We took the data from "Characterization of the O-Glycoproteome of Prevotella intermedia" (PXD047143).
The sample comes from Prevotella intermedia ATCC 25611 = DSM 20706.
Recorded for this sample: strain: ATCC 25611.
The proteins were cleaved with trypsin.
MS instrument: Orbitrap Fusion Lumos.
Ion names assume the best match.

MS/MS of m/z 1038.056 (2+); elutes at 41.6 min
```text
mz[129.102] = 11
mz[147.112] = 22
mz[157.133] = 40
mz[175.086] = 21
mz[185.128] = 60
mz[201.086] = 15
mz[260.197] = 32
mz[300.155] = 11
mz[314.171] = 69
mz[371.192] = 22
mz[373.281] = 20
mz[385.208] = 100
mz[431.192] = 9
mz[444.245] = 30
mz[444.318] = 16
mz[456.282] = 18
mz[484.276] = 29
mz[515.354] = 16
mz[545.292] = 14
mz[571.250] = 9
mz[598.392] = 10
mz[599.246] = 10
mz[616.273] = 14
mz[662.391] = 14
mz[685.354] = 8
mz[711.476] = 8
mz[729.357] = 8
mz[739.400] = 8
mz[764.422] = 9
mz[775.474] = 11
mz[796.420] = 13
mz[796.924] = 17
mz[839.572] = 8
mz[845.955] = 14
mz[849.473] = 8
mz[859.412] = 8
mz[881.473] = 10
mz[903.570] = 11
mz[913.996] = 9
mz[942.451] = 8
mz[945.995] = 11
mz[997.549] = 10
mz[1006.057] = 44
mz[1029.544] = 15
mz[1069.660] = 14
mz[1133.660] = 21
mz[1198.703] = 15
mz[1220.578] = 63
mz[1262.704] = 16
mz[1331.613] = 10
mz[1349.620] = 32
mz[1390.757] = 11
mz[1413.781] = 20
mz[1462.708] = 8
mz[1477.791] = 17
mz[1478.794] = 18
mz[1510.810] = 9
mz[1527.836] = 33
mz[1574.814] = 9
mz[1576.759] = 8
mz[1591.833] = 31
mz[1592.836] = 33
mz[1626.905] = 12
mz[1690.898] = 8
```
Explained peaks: b4 at 385.208, b3 at 314.171, b2 at 185.128, precursor-CH4SO^2 at 1006.057, a2 at 157.133, y14 M+1 at 1592.836, y14-CH4SO at 1527.836, y2 at 260.197, y14 at 1591.833, b5 at 484.276, y1 at 147.112, y10 at 1133.660, y3 at 373.281, y13 M+1 at 1478.794, a5 at 456.282, y14^2 M+1 at 796.924, y13 at 1477.791, y11 at 1262.704, y4 at 444.318, y5 at 515.354, y11-CH4SO at 1198.703, precursor-NH3^2 at 1029.544, internal-EA at 201.086, y6 at 662.391, y10-CH4SO at 1069.660, y15^2 at 845.955, y14^2 at 796.420, y15-CH4SO at 1626.905, internal-EAV at 300.155, y12 at 1390.757, y1-H2O at 129.102, y7 at 775.474, y17^2 at 945.995, y8 at 903.570, y6-CH4SO at 598.392, y16^2 at 881.473, y14-CH4SO^2 at 764.422, y17-CH4SO^2 at 913.996, y14-NH3 at 1574.814, y16-CH4SO^2 at 849.473, y13^2 at 739.400, y8-CH4SO at 839.572, y7-CH4SO at 711.476, y15 at 1690.898, b7 at 685.354, b9 at 942.451
Match: AIEAVNSQETEKLM[Oxidation]AALLK
How sure: 99%
Calculated monoisotopic mass: 2074.0980 Da
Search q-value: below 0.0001
Observed mass: 2074.097 Da
Order taken from the database: A1-I2, T10-E11